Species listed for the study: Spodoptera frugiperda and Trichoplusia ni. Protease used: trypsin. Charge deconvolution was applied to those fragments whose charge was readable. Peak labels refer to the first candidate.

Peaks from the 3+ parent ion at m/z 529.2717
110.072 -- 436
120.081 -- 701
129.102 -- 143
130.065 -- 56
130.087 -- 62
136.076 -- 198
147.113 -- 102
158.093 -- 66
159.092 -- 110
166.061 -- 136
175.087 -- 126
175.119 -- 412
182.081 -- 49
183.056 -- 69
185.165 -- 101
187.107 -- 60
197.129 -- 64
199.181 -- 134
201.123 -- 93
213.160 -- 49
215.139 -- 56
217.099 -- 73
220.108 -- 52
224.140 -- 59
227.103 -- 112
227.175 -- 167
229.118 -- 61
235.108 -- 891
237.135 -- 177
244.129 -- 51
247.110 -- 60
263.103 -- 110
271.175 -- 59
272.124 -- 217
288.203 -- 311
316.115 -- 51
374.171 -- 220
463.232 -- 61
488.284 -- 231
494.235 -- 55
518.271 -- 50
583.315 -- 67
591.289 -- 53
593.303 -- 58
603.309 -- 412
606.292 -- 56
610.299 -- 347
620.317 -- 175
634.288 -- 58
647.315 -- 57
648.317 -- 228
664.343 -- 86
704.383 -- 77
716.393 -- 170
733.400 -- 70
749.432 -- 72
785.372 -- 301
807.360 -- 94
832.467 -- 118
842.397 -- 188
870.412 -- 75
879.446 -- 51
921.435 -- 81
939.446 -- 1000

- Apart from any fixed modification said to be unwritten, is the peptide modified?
  None to report.

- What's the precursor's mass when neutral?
  1584.793 Da, calculated as (m/z − 1.00728) × 3.

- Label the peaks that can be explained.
  - 110.072: Imm-H
- 120.081: Imm-F
- 136.076: Imm-Y
- 158.093: y(1)-NH3+
- 175.119: y(1)+
- 237.135: b(2)+
- 271.175: y(2)-NH3+
- 288.203: y(2)+
- 316.115: int(DAE)
- 374.171: int(PEF)
- 463.232: b(4)+
- 488.284: y(4)+
- 603.309: y(5)+
- 610.299: b(5)+
- 634.288: int(PEFPY)
- 716.393: y(6)+
- 870.412: b(7)+

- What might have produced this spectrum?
  VHPEFPYIDAEIR
Chance of being right: 0.99
Alternative assignments: n/a

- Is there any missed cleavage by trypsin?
  Zero missed sites.

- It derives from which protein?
  Glycerol-3-phosphate dehydrogenase (SFRICE_013357, A0A2H1VKH5, Spodoptera frugiperda), residues 518 to 530; it is shared, with other genes numbering 1.

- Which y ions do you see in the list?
  y1, y2, y4, y5 and y6.